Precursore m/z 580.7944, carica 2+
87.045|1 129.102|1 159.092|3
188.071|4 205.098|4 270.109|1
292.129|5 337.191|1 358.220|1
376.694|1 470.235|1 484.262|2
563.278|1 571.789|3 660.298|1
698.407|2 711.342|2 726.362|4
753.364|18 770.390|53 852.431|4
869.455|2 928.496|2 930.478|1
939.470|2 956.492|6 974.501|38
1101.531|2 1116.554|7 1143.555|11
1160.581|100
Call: RSRTPGDVSW (prob. 0.90)
Mods: none
Formula: C49H77N17O16
Error: +0.7 ppm
Explained intensity: 73%
Cleavages seen: 4 of 9
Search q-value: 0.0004
Observed mass: 1159.574 Da
Annotated peaks: 159.092 (W immonium); 205.098 (y1+); 270.109 (PGD internal); 292.129 (y2+); 376.694 (b7-H2O++); 470.235 (b9-NH3++); 484.262 (b4-NH3+); 571.789 (prec-H2O++); 660.298 (y6+); 753.364 (b7-NH3+); 770.390 (b7+); 852.431 (b8-NH3+); 869.455 (b8+); 928.496 (a9+); 939.470 (b9-NH3+); 956.492 (b9+); 1160.581 (prec+)

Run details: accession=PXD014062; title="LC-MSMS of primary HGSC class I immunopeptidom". This one is from Homo sapiens. The sample: material: ovarian tumor tissue; clinical group: high-grade serous ovarian carcinoma; extract: MHC class I immunoprecipitated peptides (W6/32). The analysis was done without digesting the sample with a protease. Analysis was carried out on Q Exactive HF.